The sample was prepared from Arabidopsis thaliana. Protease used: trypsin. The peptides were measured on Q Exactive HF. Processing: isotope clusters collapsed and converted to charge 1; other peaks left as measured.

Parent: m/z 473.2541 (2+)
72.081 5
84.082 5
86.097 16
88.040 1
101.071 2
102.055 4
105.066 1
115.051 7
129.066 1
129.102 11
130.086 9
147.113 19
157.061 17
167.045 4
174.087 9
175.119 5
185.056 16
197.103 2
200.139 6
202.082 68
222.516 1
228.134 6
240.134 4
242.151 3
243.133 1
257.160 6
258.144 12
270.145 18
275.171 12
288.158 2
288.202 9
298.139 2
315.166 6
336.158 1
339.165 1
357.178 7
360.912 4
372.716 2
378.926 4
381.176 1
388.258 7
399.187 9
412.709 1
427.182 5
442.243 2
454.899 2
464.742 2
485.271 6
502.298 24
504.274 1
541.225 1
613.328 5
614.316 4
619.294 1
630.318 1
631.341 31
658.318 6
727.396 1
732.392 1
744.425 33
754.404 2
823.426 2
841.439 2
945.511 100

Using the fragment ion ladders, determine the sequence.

The precursor is at m/z 473.2541, its charge is 2+, and its neutral mass is 944.494 Da.

y fragments, read from the C-terminus, starting with one water and one proton (19.018):
y1 147.113: +128.095 = K
y2 275.171: +128.058 = Q
y3 388.258: +113.087 = L/I
y4 502.298: +114.040 = N
y5 631.341: +129.043 = E
y6 744.425: +113.084 = L/I
Spacing between the final y ion and MH+: 201.08 = possibly N + S (order not shown)

b ions, from the N-terminus, starting at a proton (1.007):
b2 202.082: +201.075 = possibly N + S (order not shown)
b3 315.166: +113.084 = L/I

That gives [201.075 Da]LENLQK; these steps do not settle the rest. L = Leu or Ile.

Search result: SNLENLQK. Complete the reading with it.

201.075 = SN (calculated 201.075)
The whole peptide comes to 944.493 Da, against 944.494 measured.

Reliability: 99%
Fragment matches: 202.082 is b2 | 744.425 is y6 | 631.341 is y5 | 502.298 is y4 | 147.113 is y1 | 86.097 is imm. L/I | 185.056 is b2-NH3 | 275.171 is y2 | 258.144 is y2-NH3 | 129.102 is y1-H2O | 130.086 is y1-NH3 | 174.087 is a2 | 388.258 is y3 | 357.178 is NLE internal | 257.160 is y2-H2O | 200.139 is NL-CO internal | 228.134 is NL internal | 485.271 is y4-NH3 | 315.166 is b3 | 613.328 is y5-H2O | 427.182 is b4-NH3 | 84.082 is imm. K-NH3 | 614.316 is y5-NH3 | 102.055 is imm. E | 242.151 is LQ internal | 464.742 is prec-NH3(2+) | 841.439 is y7-NH3 | 372.716 is y6(2+) | 298.139 is b3-NH3 | 101.071 is imm. Q | 243.133 is LE internal | 339.165 is NLE-H2O internal | 727.396 is y6-NH3 | 541.225 is b5-NH3